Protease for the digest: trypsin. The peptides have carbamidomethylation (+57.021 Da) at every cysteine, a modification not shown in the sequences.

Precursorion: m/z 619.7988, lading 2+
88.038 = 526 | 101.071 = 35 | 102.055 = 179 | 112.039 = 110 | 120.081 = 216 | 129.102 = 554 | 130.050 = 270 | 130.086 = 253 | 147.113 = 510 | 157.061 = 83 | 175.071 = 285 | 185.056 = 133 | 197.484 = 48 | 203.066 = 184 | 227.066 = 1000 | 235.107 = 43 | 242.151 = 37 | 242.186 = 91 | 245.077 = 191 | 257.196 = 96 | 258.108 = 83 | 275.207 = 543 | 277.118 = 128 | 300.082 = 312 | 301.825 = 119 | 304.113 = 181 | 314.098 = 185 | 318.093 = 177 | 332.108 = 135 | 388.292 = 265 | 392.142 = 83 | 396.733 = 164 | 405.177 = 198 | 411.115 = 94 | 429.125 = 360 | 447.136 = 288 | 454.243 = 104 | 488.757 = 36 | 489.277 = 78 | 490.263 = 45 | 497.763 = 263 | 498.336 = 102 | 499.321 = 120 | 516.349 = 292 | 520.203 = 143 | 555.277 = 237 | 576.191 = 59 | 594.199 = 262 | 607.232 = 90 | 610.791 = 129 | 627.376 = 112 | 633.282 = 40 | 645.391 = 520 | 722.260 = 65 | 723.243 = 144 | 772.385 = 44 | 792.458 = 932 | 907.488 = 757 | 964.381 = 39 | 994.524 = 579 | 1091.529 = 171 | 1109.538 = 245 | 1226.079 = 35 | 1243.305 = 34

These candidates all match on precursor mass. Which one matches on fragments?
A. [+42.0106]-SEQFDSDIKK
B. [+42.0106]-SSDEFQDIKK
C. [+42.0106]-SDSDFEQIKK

Answer C: [+42.0106]-SDSDFEQIKK. b and y ions matched: 7 for A, 10 for B and 20 for C.

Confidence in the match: 0.99
Identified fragments: [(88.04, "immonium D"), (101.07, "immonium Q"), (102.06, "a1"), (120.08, "immonium F"), (129.10, "y1-H2O"), (130.05, "b1"), (130.09, "y1-NH3"), (147.11, "y1"), (175.07, "internal DS-CO"), (185.06, "internal DS-H2O"), (203.07, "internal DS"), (227.07, "b2-H2O"), (242.15, "internal QI"), (242.19, "internal IK"), (245.08, "b2"), (257.20, "y2-H2O"), (258.11, "internal EQ"), (275.21, "y2"), (277.12, "internal FE"), (300.08, "internal DSD-H2O"), (304.11, "a3"), (314.10, "b3-H2O"), (318.09, "internal DSD"), (332.11, "b3"), (388.29, "y3"), (392.14, "internal DFE"), (396.73, "y6^2"), (405.18, "internal FEQ"), (429.13, "b4-H2O"), (447.14, "b4"), (454.24, "y7^2"), (488.76, "y8-H2O^2"), (497.76, "y8^2"), (498.34, "y4-H2O"), (499.32, "y4-NH3"), (516.35, "y4"), (520.20, "internal DFEQ"), (555.28, "y9^2"), (576.19, "b5-H2O"), (594.20, "b5"), (610.79, "parent-H2O^2"), (627.38, "y5-H2O"), (645.39, "y5"), (723.24, "b6"), (792.46, "y6"), (907.49, "y7"), (964.38, "b8"), (994.52, "y8"), (1091.53, "y9-H2O"), (1109.54, "y9")]